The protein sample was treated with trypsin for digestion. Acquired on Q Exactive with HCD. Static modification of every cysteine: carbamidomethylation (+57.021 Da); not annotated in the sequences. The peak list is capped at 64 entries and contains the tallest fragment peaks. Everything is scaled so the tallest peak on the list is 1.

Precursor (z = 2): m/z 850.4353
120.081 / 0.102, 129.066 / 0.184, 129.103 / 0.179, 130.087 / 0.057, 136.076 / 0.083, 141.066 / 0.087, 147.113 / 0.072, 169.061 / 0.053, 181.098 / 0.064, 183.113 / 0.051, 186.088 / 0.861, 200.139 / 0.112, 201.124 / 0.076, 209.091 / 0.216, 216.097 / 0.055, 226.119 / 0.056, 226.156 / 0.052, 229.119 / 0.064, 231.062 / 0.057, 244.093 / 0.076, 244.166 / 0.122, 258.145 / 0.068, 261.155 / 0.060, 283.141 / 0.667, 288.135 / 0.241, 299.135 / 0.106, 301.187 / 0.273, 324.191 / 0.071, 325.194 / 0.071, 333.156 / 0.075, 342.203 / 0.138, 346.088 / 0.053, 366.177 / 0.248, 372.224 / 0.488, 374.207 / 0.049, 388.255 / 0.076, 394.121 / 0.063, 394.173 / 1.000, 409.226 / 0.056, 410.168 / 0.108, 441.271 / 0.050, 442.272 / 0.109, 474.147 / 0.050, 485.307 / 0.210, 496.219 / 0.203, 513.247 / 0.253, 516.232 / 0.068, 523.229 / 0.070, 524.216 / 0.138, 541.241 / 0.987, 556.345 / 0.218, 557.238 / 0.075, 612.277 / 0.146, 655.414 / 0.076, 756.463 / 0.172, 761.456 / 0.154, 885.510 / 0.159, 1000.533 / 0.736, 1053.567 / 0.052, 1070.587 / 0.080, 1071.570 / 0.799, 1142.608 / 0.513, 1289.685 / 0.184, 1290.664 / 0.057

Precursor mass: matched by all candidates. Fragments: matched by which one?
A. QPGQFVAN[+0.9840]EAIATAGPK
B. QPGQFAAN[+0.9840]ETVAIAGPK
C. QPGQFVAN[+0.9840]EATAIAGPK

Option: B; peptide: QPGQFAAN[+0.9840]ETVAIAGPK. Matched b and y fragment ions: 8 for A, 15 for B and 10 for C.

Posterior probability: 0.99
Peaks accounted for: 394.173 (b_4-17), 541.241 (b_5-17), 186.088 (int. GQ), 1071.570 (y_11), 1000.533 (y_10), 283.141 (b_3), 1142.608 (y_12), 372.224 (y_4), 301.187 (y_3), 556.345 (y_6), 209.091 (b_2-17), 485.307 (y_5), 1289.685 (y_13), 129.066 (int. AG), 129.103 (y_1-18), 756.463 (y_8), 885.510 (y_9), 612.277 (b_6-17), 244.166 (y_2), 120.081 (imm(F)), 201.124 (int. TV), 655.414 (y_7), 333.156 (int. GQF), 147.113 (y_1), 130.087 (y_1-17), 226.119 (b_2), 1053.567 (y_11-18), 226.156 (y_2-18), 183.113 (int. TV-18)